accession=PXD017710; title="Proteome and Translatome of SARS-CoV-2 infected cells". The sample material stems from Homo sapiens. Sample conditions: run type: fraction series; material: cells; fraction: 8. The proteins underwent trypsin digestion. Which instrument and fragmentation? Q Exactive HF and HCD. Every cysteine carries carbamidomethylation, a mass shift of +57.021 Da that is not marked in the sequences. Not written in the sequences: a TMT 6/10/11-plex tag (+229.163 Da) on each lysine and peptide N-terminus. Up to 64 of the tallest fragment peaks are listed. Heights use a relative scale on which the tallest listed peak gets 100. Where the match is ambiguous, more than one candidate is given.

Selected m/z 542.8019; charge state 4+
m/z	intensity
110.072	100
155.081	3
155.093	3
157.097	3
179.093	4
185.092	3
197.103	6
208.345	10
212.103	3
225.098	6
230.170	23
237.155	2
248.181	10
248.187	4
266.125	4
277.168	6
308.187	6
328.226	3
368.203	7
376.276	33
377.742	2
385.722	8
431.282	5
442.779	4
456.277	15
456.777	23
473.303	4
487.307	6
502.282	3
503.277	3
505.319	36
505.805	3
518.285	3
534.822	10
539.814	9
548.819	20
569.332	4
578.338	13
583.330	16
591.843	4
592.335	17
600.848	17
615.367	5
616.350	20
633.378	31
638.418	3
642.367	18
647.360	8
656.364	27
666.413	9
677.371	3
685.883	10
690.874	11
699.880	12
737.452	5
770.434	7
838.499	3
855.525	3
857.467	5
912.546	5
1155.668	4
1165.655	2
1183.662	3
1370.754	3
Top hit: SRPLATGPSSQSHQEK
Assignment confidence: very high, 99%
PTMs: only the fixed ones; Elemental formula: C86[13C]8H156N26[15N]2O30; Monoisotopic mass: 2167.1751 Da; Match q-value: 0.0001; Species: Homo sapiens; Neutral mass: 2167.178 Da; Residues whose order the peaks leave open: S1-R2, P3-A5, P8-S9
Explained peaks:
110.072	100	Imm-H
155.081	3	int GP
155.093	3	none
157.097	3	int PS-CO
179.093	4	none
185.092	3	int PS
197.103	6	int SH-CO
208.345	10	none
212.103	3	none
225.098	6	int SH
230.170	23	tag ion
237.155	2	b2^2
248.181	10	none
248.187	4	none
266.125	4	int HQ
277.168	6	b3-NH3^2
308.187	6	y3-H2O^2
328.226	3	none
368.203	7	none
376.276	33	y1
377.742	2	b5^2
385.722	8	y4^2
431.282	5	none
442.779	4	none
456.277	15	b2-NH3
456.777	23	b7^2
473.303	4	b2
487.307	6	y2-H2O
502.282	3	none
503.277	3	none
505.319	36	y2
505.805	3	none
518.285	3	none
534.822	10	none
539.814	9	b9-H2O^2
548.819	20	b9^2
569.332	4	none
578.338	13	none
583.330	16	b10-H2O^2
591.843	4	none
592.335	17	b10^2
600.848	17	none
615.367	5	y3-H2O
616.350	20	y3-NH3
633.378	31	y3
638.418	3	none
642.367	18	none
647.360	8	b11-H2O^2
656.364	27	b11^2
666.413	9	b4-NH3
677.371	3	none
685.883	10	none
690.874	11	b12-H2O^2
699.880	12	b12^2
737.452	5	b5-NH3
770.434	7	y4
838.499	3	b6-NH3
855.525	3	b6
857.467	5	y5
912.546	5	b7
1155.668	4	a10
1165.655	2	b10-H2O
1183.662	3	b10
1370.754	3	none